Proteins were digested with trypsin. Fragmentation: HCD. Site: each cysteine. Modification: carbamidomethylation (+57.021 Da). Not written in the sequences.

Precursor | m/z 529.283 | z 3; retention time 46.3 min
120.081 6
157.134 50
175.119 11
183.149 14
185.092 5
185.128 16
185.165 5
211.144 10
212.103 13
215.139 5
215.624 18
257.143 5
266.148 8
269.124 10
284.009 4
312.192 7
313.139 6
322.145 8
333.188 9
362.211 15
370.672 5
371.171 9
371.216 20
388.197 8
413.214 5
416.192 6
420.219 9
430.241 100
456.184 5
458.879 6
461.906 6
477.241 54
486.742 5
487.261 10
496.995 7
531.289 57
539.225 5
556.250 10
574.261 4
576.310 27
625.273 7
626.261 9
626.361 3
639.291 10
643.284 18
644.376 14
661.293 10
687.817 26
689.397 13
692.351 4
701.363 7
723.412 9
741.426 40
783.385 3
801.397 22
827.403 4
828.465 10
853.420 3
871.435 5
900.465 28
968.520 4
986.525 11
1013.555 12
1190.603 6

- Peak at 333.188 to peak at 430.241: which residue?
  The distance between the peaks is 97.053, which fits the residue mass of proline (P), 97.053.

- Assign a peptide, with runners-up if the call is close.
  AIPNGFGTSPLTPSAR (high)

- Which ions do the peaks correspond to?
    175.119 y1
  333.188 y3
  430.241 y4
  215.624 y4^2+
  531.289 y5
  266.148 y5^2+
  644.376 y6
  741.426 y7
  371.216 y7^2+
  828.465 y8
  986.525 y10
  701.363 y14^2+
  185.128 b2
  413.214 y4-17
  257.143 y5-18^2+
  626.361 y6-18
  723.412 y7-18
  362.211 y7-18^2+
  968.520 y10-18
  692.351 y14-18^2+
  827.403 b9-18
  157.134 a2
  183.149 int. IP-28
  185.092 int. SP
  211.144 int. IP
  212.103 int. PN
  215.139 int. LT
  269.124 int. PNG
  312.192 int. PLT
  416.192 int. PNGF
  574.261 int. PNGFGT
  120.081 F immonium

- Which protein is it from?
  Nuclear distribution protein nudE-like 1 (NDEL1, Q9GZM8), residues 234 to 249.

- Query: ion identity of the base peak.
  m/z: 430.241 | Ion: y4 | Description: the last 4 residues (PSAR), charge 1+

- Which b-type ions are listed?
  b2.